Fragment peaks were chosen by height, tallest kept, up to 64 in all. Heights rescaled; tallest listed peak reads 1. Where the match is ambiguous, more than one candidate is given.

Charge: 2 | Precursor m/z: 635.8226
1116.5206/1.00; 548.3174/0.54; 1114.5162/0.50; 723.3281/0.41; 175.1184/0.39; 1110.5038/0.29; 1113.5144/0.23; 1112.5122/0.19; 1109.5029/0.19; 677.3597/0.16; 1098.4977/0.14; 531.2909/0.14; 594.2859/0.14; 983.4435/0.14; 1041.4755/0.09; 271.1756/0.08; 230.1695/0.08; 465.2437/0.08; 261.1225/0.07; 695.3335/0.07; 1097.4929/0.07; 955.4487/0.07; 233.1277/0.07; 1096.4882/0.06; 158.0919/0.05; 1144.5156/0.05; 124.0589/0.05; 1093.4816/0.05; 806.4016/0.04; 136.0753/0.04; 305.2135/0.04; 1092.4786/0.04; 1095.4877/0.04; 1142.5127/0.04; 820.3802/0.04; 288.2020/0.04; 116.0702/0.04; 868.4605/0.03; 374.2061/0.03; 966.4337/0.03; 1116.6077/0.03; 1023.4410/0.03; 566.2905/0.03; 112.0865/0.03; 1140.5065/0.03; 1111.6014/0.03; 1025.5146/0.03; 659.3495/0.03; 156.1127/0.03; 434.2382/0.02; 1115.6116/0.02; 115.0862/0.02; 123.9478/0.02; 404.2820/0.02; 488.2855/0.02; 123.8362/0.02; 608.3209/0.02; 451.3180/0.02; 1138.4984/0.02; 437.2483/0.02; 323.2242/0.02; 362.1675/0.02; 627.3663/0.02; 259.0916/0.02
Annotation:
175.1184,y1
288.2020,y2
548.3174,y4
677.3597,y5
806.4016,y6
465.2437,b1
594.2859,b2
723.3281,b3
820.3802,b4
983.4435,b5
158.0919,y1-NH3
271.1756,y2-NH3
434.2382,y3-NH3
531.2909,y4-NH3
659.3495,y5-H2O
437.2483,a1
566.2905,a2
695.3335,a3
955.4487,a5
374.2061,internal PYL
112.0865,imm. R-NH3
136.0753,imm. Y
305.2135,whole tag
Candidate peptides:
* (+304.21)-C(+57.02)EEPYLR | 99%
PTMs: a TMTpro tag on the N-terminus and carbamidomethylation on C1
Molecular formula: C49[13C]7H88N12[15N]2O17S
Mass error: -3.3 ppm
Bonds covered: 6 of 6
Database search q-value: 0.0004
Protein: Fibulin-5 (FBLN5, Q9UBX5)
Organism: Homo sapiens
Residues whose order the peaks leave open: none

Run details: Derived from Homo sapiens. For digestion, trypsin was used. Recorded with HCD fragmentation (instrument: Orbitrap Exploris 480).